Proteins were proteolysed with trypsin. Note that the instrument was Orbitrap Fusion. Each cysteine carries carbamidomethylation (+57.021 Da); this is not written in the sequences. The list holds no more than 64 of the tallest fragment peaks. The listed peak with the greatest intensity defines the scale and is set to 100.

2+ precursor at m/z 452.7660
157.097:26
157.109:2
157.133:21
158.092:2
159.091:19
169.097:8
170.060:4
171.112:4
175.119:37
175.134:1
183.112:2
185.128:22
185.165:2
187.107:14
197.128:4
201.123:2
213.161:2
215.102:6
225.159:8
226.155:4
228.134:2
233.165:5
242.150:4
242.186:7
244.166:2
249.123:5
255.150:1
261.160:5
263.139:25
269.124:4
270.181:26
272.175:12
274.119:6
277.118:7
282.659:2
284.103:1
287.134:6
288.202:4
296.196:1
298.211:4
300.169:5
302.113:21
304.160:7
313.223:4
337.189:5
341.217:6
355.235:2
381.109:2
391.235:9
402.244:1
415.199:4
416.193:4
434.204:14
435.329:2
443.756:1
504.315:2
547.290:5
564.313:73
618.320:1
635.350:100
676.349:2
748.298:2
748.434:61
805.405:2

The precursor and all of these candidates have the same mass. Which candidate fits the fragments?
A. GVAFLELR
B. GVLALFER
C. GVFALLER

B. In terms of matched b and y ions, the counts are 5 for A, 9 for B and 4 for C.

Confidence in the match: near certain
Annotation: 635.350 -> y5, 564.313 -> y4, 748.434 -> y6, 175.119 -> y1, 270.181 -> b3, 157.097 -> b2, 185.128 -> int(LA), 157.133 -> int(LA-CO), 434.204 -> y3-NH3, 304.160 -> y2, 277.118 -> int(FE), 242.186 -> a3, 287.134 -> y2-NH3, 341.217 -> b4, 547.290 -> y4-NH3, 249.123 -> int(FE-CO), 261.160 -> int(LF), 233.165 -> int(LF-CO), 298.211 -> int(LAL), 313.223 -> a4, 282.659 -> y4++, 158.092 -> y1-NH3, 157.109 -> y1-H2O, 185.165 -> int(VL-CO), 213.161 -> int(VL), 618.320 -> y5-NH3, 443.756 -> precursor-H2O++